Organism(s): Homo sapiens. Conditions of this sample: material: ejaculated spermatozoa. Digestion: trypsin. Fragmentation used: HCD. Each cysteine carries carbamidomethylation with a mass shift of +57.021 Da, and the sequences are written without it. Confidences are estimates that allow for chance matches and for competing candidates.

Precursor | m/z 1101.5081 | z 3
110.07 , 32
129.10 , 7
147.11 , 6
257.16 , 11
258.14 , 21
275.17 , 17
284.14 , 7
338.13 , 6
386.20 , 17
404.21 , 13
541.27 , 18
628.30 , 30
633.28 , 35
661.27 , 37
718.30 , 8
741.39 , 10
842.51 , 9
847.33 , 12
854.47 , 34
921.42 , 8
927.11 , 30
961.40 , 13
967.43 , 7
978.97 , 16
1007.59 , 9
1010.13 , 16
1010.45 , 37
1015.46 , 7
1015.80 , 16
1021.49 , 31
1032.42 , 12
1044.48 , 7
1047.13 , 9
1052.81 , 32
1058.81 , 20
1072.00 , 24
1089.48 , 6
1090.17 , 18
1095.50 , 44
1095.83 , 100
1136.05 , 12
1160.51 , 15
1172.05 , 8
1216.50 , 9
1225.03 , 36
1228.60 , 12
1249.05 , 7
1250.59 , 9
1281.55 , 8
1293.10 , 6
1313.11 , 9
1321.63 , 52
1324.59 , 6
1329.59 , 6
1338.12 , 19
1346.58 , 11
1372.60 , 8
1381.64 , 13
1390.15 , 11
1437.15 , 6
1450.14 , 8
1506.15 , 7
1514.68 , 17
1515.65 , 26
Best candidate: (pyro)-QEPWHGENAKGESGQSTNREQDLLSHEQK
Assignment confidence: very strong
Lower-ranked matches: -
Mods: cyclisation to pyroglutamate on the N-terminus; Formula: C137H208N44O52; Precursor error: +1.2 ppm; Bond coverage: 16 of 28; Protein match: Semenogelin-1 (SEMG1, P04279); Residues: 395-423; Species: Homo sapiens
Peaks accounted for:
  110.07 H immonium
  129.10 y1-H2O
  147.11 y1
  257.16 y2-H2O
  258.14 y2-NH3
  275.17 y2
  284.14 internal-PW
  338.13 b3
  386.20 y3-H2O
  404.21 y3
  541.27 y4
  628.30 y5
  633.28 a5
  661.27 b5
  718.30 b6
  741.39 y6
  847.33 b7
  854.47 y7
  961.40 b8
  978.97 y17++
  1032.42 b9
  1072.00 y19++
  1095.50 precursor-H2O+++
  1095.83 precursor-NH3+++
  1136.05 y20++
  1160.51 b10
  1216.50 b22-NH3++
  1225.03 b22++
  1228.60 y22++
  1281.55 b23++
  1293.10 y23++
  1313.11 y24-NH3++
  1321.63 y24++
  1329.59 b24-NH3++
  1338.12 b24++
  1346.58 b12
  1372.60 b25-H2O++
  1381.64 b25++
  1390.15 y25++
  1450.14 b26++
  1506.15 b27-NH3++
  1514.68 b27++